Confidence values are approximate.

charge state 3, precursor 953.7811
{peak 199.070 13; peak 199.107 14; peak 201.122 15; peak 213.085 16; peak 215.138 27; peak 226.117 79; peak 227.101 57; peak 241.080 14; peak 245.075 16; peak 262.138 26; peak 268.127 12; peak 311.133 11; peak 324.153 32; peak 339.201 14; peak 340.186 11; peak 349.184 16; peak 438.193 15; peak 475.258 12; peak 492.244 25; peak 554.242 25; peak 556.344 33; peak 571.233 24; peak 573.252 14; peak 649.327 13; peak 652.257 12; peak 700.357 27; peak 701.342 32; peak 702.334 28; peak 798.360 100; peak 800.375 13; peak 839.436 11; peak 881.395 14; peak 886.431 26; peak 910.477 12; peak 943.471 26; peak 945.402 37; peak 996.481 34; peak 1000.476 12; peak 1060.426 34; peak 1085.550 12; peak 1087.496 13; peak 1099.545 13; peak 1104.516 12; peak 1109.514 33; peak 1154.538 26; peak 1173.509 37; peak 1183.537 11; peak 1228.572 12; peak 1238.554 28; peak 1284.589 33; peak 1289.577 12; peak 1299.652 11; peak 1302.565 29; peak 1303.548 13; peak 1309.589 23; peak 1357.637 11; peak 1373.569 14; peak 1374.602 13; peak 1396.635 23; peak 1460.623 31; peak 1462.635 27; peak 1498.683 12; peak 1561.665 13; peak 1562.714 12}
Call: VDDKDKIEGVGAATSAELDM(ox)PFYEDK (confident)
PTMs: oxidation on M20
Order not shown by the fragments: V1-D5, I7-E8, G11-A13, P21-F22, Y23-E24, D25-K26
Labelled peaks:
y6	798.36
y7	945.40
y9	1173.51
y8	1060.43
y9-64	1109.51
b6	701.34
y12	1460.62
y10	1302.57
y10-64	1238.55
b14(2+)	700.36
b8	943.47
y2	262.14
y4	554.24
b9-17(2+)	492.24
y11-64	1309.59
y11	1373.57
b5	573.25
y7-64	881.40
y13	1561.67
b10	1099.55
internal PFYED	652.26
b9	1000.48

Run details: The study covers Macaca mulatta and Rattus norvegicus. Conditions of this sample: material: dorsolateral prefrontal cortex; time: 19.5 years of age; age group: aged, low tau phosphorylation; extract: heat-stable fraction, TiO2 phosphopeptide enrichment. Cleavage enzyme: trypsin. Spectra from Q Exactive.